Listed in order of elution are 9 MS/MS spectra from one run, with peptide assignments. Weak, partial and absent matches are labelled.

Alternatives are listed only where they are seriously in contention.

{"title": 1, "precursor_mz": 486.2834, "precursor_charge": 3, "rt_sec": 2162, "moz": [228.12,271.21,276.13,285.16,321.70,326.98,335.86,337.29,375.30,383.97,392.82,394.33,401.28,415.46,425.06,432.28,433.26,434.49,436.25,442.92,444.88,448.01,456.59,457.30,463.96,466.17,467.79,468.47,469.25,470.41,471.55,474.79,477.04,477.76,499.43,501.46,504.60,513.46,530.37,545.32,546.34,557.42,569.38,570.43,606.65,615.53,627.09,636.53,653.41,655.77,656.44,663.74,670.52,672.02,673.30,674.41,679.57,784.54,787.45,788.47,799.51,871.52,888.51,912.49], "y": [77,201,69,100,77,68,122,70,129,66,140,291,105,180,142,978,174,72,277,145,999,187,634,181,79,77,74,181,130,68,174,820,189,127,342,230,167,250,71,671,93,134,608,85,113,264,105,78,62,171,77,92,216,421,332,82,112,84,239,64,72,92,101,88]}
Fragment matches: [(276.13, "y2 +EK"), (787.45, "y6"), (394.33, "y6^2"), (888.51, "y7 +T"), (444.88, "y7^2"), (615.53, "y10^2 +LDL"), (672.02, "y11^2 +L"), (228.12, "b2 +NL"), (569.38, "b5 +LDL"), (670.52, "b6 +T"), (335.86, "b6^2"), (653.41, "b6-NH3"), (326.98, "b6-H2O^2"), (570.43, "b5 iso1"), (788.47, "y6 iso1")]
Hits:
1. NLLDLTLRELEK: firm

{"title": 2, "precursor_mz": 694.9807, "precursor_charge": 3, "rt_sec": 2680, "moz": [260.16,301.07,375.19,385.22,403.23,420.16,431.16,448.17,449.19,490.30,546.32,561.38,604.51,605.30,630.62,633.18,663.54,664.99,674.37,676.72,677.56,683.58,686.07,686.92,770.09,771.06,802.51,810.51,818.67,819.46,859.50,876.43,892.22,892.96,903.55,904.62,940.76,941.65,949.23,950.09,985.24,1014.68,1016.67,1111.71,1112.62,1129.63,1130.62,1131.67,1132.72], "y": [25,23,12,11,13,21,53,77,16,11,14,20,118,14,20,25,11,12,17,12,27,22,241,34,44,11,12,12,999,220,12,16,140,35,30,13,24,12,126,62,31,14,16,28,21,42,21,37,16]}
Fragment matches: [(604.51, "y10^2"), (770.09, "y13^2 +YPA"), (818.67, "y14^2 +P"), (892.22, "y15^2 +F"), (949.23, "y16^2 +N(deam)"), (985.24, "y17^2 +A"), (301.07, "b3 +NAN(deam)"), (448.17, "b4 +F"), (431.16, "b4-NH3"), (420.16, "a4"), (449.19, "b4 iso1")]
Hits:
1. NAN(deam)FPYPAPPKETDDYDK: fair
2. N(deam)ANFPYPAPPKETDDYDK: speculative
The peaks do not settle the modification site.

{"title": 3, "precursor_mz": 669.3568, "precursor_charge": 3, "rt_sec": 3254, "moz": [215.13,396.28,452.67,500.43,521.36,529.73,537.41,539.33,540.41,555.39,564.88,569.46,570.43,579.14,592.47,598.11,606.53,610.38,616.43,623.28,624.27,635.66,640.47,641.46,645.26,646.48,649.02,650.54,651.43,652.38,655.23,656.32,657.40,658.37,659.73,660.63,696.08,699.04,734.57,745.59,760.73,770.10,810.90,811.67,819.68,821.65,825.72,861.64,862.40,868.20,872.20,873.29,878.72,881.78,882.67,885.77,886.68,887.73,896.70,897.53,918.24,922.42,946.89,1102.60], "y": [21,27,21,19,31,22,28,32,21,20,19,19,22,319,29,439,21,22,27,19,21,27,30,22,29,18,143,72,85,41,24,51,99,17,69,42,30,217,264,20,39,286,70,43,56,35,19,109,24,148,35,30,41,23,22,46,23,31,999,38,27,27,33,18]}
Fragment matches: [(650.54, "y11^2"), (699.04, "y12^2 +P"), (734.57, "y13^2 +A"), (770.10, "y14^2 +A"), (819.68, "y15^2 +V"), (868.20, "y16^2 +P"), (579.14, "y16^3"), (896.70, "y17^2 +G"), (598.11, "y17^3"), (215.13, "b2 +TL"), (539.33, "b6"), (610.38, "b7 +A"), (521.36, "b6-H2O")]
Hits:
1. TLGPVAAPTEVHFVN(deam)DLPK: good

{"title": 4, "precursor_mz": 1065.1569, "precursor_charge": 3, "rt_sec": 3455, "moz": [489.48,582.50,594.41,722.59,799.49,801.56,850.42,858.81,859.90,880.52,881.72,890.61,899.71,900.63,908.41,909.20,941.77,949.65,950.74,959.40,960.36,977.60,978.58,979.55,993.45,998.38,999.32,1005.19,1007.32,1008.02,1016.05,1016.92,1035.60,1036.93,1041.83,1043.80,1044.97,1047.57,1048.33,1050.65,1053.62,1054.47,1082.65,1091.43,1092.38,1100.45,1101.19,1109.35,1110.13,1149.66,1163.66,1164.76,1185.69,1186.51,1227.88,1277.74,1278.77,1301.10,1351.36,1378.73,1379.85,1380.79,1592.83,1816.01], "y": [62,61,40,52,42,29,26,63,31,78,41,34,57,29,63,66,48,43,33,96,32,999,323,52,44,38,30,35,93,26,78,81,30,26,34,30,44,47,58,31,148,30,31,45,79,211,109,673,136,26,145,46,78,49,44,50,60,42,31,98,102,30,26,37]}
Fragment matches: [(594.41, "y6"), (722.59, "y8 +GA"), (880.52, "y10 +GT"), (977.60, "y11 +P"), (489.48, "y11^2"), (1163.66, "y12 +W"), (582.50, "y12^2"), (1277.74, "y13 +N"), (1378.73, "y14 +T"), (1592.83, "y16 +DV"), (1005.19, "y21^2"), (799.49, "b8"), (1185.69, "b12"), (801.56, "b17^2"), (1816.01, "b19 +DV"), (908.41, "b19^2"), (1016.05, "b21^2 +TN"), (1109.35, "b22^2 +W"), (1351.36, "b28^2"), (1379.85, "b29^2 +G"), (1007.32, "b21-H2O^2"), (1053.62, "b11-NH3 or y22-H2O^2"), (1100.45, "b22-H2O^2 or b22-NH3^2"), (881.72, "y10 iso1"), (978.58, "y11 iso1"), (1164.76, "y12 iso1"), (1186.51, "b12 iso1")]
Hits:
1. AFTGLHGN(deam)GTLDSSGNADVTNWPGTGATGGGFR: fair

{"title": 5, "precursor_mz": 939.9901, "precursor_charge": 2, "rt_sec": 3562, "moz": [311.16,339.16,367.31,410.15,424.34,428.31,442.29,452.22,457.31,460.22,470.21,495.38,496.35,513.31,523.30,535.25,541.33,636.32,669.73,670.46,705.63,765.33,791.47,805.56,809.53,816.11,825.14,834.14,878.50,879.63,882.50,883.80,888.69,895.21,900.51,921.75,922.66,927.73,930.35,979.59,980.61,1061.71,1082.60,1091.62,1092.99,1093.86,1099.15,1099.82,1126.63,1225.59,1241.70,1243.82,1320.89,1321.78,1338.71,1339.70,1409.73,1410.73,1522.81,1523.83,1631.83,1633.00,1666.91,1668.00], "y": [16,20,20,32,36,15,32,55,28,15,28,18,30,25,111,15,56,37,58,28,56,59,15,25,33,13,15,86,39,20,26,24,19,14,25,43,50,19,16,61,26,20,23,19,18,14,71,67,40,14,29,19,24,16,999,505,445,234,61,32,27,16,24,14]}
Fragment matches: [(636.32, "y6"), (765.33, "y7 +E"), (878.50, "y8 +L"), (979.59, "y9 +T"), (1126.63, "y10 +F"), (1241.70, "y11 +D"), (1338.71, "y12 +P"), (1409.73, "y13 +A"), (705.63, "y13^2"), (1522.81, "y14 +I"), (805.56, "y15^2 +S"), (1666.91, "y16 +G"), (834.14, "y16^2"), (470.21, "b5"), (541.33, "b6 +A"), (900.51, "b9 +PDF"), (1631.83, "b16"), (339.16, "b4-H2O"), (452.22, "b5-H2O"), (523.30, "b6-H2O"), (882.50, "b9-H2O"), (442.29, "a5"), (513.31, "a6"), (879.63, "y8 iso1"), (980.61, "y9 iso1"), (1339.70, "y12 iso1"), (1410.73, "y13 iso1"), (1523.83, "y14 iso1"), (1633.00, "b16 iso1"), (1668.00, "y16 iso1")]
Hits:
1. LVGSIAPDFTLETTADTK: firm

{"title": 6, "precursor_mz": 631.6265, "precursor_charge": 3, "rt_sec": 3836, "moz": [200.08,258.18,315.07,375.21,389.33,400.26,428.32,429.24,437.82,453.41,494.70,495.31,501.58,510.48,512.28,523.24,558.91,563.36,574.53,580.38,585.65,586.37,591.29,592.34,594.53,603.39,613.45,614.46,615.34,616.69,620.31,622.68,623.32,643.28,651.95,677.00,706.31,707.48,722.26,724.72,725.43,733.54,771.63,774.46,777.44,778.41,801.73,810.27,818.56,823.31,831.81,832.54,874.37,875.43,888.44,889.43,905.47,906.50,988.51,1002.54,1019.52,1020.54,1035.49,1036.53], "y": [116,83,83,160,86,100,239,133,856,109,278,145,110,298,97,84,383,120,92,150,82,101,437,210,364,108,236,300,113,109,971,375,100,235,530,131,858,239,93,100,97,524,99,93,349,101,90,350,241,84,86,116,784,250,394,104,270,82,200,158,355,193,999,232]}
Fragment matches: [(592.34, "y5"), (706.31, "y6 +N"), (437.82, "y8^2 +PA"), (988.51, "y9 +N"), (494.70, "y9^2"), (651.95, "y11^2 +WQ"), (733.54, "y12^2 +Y"), (818.56, "y14^2 +GI"), (258.18, "b2 +WA"), (428.32, "b4 +GI"), (591.29, "b5 +Y"), (905.47, "b7 +WQ"), (1019.52, "b8 +N"), (510.48, "b8^2"), (594.53, "b10^2 +PA"), (888.44, "b7-NH3"), (400.26, "a4"), (563.36, "a5"), (389.33, "y7^2 or b6^2"), (558.91, "y10^2 or b9^2"), (777.44, "b6 or y7"), (874.37, "y8 or b15^2"), (707.48, "y6 iso1"), (889.43, "b7-NH3 iso1"), (906.50, "b7 iso1"), (1020.54, "b8 iso1")]
Hits:
1. WAGIYWQNPANN(deam)WGSK: good
2. WAGIYWQNPAN(deam)NWGSK: speculative
The peaks do not settle the modification site.

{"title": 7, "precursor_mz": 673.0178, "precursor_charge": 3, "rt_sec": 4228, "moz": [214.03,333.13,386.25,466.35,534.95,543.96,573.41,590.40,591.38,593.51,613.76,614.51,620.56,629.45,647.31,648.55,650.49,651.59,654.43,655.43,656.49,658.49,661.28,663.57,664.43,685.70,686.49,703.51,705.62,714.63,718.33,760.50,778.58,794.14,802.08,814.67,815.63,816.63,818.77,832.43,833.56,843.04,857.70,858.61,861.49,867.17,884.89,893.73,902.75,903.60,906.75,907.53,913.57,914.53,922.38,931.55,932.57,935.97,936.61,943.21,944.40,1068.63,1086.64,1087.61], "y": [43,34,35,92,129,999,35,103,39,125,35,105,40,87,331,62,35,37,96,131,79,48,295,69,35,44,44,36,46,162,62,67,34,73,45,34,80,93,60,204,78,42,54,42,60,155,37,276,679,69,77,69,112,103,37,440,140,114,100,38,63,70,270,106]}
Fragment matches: [(647.31, "y5"), (760.50, "y6 +I"), (861.49, "y7 +T"), (1086.64, "y9 +PQ"), (543.96, "y9^2"), (593.51, "y10^2 +V"), (816.63, "y14^2"), (867.17, "y15^2 +T"), (902.75, "y16^2 +A"), (386.25, "b4"), (703.51, "b7 +GFL"), (832.43, "b8 +E"), (931.55, "b9 +V"), (466.35, "b9^2"), (778.58, "b15^2"), (843.04, "b16^2 +E"), (935.97, "b17^2 +W"), (1068.63, "y9-H2O"), (534.95, "y9-H2O^2"), (893.73, "y16-H2O^2"), (913.57, "b9-H2O"), (590.40, "y4 or b6"), (629.45, "b12^2 or y5-H2O"), (714.63, "y12^2 or b14^2"), (833.56, "b8 iso1"), (932.57, "b9 iso1"), (1087.61, "y9 iso1")]
Hits:
1. NVATGFLEVPQTIGQEWK: firm

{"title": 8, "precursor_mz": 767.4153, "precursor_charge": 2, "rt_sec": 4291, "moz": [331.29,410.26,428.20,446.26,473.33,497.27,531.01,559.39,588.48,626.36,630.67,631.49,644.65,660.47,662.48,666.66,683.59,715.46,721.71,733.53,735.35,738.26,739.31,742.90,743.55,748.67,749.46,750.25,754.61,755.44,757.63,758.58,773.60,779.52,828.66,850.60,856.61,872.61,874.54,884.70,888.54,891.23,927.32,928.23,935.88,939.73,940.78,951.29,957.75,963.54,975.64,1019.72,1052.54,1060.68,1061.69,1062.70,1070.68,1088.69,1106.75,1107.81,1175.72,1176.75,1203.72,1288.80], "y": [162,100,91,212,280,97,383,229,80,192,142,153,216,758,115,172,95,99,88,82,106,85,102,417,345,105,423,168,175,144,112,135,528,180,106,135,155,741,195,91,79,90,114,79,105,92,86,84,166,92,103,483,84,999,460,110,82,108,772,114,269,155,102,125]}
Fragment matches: [(446.26, "y4"), (779.52, "y7 +DAM(ox)"), (850.60, "y8 +A"), (963.54, "y9 +L"), (1060.68, "y10 +P"), (531.01, "y10^2"), (1175.72, "y11 +D"), (588.48, "y11^2"), (1288.80, "y12 +L"), (473.33, "b4"), (683.59, "b6 +PL"), (754.61, "b7 +A"), (1061.69, "y10 iso1"), (1176.75, "y11 iso1")]
Hits:
1. MLLDPLADAM(ox)SVIK via the M+1 peak: good

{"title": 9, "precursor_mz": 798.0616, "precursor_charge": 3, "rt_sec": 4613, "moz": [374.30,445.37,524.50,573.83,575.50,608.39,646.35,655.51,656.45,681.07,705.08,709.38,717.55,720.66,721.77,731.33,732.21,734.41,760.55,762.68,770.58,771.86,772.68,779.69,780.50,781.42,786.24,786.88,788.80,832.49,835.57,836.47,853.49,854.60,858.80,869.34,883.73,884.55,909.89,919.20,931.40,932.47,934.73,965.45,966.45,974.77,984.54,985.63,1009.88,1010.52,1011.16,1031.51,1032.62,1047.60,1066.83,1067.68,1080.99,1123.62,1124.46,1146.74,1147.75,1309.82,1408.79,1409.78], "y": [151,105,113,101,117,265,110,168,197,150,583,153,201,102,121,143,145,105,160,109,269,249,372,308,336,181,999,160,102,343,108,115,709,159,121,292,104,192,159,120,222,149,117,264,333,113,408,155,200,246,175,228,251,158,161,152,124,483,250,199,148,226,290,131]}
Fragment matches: [(374.30, "y3 +NLK"), (445.37, "y4 +A"), (608.39, "y5 +Y"), (709.38, "y6 +T"), (853.49, "y8 +GS"), (984.54, "y9 +M"), (1032.62, "y18^2"), (656.45, "b6"), (1031.51, "b9 +YLV"), (573.83, "b10^2 +D"), (1309.82, "b11 +Y"), (655.51, "b11^2"), (1408.79, "b12 +V"), (705.08, "b12^2"), (770.58, "b13^2 +M"), (1123.62, "b20^2"), (836.47, "y8-NH3"), (646.35, "b11-H2O^2"), (854.60, "y8 iso1"), (985.63, "y9 iso1"), (1409.78, "b12 iso1")]
Hits:
1. VDNN(deam)LVYLVDYVMGSTYANLK: tentative
2. VDN(deam)NLVYLVDYVMGSTYANLK: speculative
The peaks do not settle the modification site.

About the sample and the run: Sample conditions: run type: fraction series; organism: Methanosaeta and Candidatus Velamenicoccus archaeovorus (enrichment culture); material: cells; medium: methanogenic medium with limonene as carbon source; fraction: gel slice 10. The proteins underwent trypsin digestion. Instrument: LTQ Orbitrap Velos; fragmentation: CID. Fragment m/z values are accurate only to about 0.5.